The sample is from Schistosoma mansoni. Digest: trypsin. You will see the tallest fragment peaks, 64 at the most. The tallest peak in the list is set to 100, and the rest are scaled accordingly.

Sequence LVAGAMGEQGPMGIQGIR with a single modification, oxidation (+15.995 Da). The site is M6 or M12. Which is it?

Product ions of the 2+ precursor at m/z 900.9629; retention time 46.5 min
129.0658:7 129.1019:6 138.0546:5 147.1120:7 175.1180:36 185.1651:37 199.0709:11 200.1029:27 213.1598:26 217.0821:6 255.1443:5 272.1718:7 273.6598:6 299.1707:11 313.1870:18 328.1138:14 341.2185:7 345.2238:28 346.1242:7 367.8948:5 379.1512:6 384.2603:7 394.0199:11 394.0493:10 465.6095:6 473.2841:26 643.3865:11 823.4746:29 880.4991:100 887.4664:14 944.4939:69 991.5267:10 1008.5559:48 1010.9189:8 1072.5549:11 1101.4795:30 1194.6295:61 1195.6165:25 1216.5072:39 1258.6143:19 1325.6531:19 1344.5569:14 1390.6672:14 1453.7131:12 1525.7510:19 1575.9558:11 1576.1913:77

Agreement with y8+ at 887.4664, y9+ at 944.4939 and y12+ at 1258.6143 is found for M12 but not for M6. The site of modification is M12; the peptide is LVAGAMGEQGPM[Oxidation]GIQGIR.

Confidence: very high, 99%
Ion assignments:
y9-CH4SO+ 880.4991
y9+ 944.4939
y10-CH4SO+ 1008.5559
a2+ 185.1651
y1+ 175.1180
y8-CH4SO+ 823.4746
y3+ 345.2238
internal AGA 200.1029
b2+ 213.1598
y4+ 473.2841
y13-CH4SO+ 1325.6531
y12+ 1258.6143
y8+ 887.4664
y15-CH4SO+ 1453.7131
internal GIQ 299.1707
y10+ 1072.5549
y6+ 643.3865
b4+ 341.2185